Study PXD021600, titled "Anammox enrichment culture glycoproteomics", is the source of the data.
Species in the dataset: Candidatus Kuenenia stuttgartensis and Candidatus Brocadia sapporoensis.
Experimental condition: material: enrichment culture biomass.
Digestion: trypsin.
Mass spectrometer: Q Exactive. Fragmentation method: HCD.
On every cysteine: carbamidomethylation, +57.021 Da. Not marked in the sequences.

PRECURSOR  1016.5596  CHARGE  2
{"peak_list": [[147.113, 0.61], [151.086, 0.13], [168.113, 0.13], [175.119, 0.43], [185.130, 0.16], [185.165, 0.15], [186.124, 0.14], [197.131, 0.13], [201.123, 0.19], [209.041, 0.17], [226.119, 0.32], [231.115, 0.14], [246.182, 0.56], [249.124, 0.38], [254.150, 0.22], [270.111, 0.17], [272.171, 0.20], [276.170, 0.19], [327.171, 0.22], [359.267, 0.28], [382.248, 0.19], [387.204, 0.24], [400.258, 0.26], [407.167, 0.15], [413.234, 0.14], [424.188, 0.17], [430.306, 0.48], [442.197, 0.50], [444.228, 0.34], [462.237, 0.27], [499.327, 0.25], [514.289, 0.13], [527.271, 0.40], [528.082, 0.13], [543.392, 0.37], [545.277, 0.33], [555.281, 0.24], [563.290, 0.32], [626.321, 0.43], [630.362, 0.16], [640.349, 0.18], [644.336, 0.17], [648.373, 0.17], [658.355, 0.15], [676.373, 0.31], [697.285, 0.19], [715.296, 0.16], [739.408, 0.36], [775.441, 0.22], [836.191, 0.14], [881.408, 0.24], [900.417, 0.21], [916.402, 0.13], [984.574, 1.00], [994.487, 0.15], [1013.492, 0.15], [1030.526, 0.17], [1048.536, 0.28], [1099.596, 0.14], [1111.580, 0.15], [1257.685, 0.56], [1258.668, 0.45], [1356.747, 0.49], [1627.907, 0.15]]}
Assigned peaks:
147.113: y1
246.182: y2
359.267: y3
430.306: y4
543.392: y5
984.574: y9
1099.596: y10
1257.685: y12
1356.747: y13
1627.907: y16
462.237: b4
563.290: b5
676.373: b6
775.441: b7
1048.536: b10
387.204: b3-H2O
444.228: b4-H2O
545.277: b5-H2O
658.355: b6-H2O
1030.526: b10-H2O
249.124: a2
648.373: a6
185.130: int(IA)
186.124: int(KG)
226.119: int(PQ)
276.170: int(FK)
327.171: int(PQT)
400.258: int(KGTI)
442.197: int(TDPQ)
555.281: int(PQTDI)
626.321: int(PQTDIA)
Peptide call: EFKGTIVGTDPQTDIAIVK
ID confidence: secure
Close rivals: n/a
Formula: C91H150N22O30
Precursor mass error: +7.8 ppm
Intensity explained: 61%
Protein match: Probable periplasmic serine endoprotease DegP-like (degP, Q1Q2D9)
Protein's organism: Kuenenia stuttgartiensis
Residues whose order the peaks leave open: E1-K3, G8-T9, P11-D14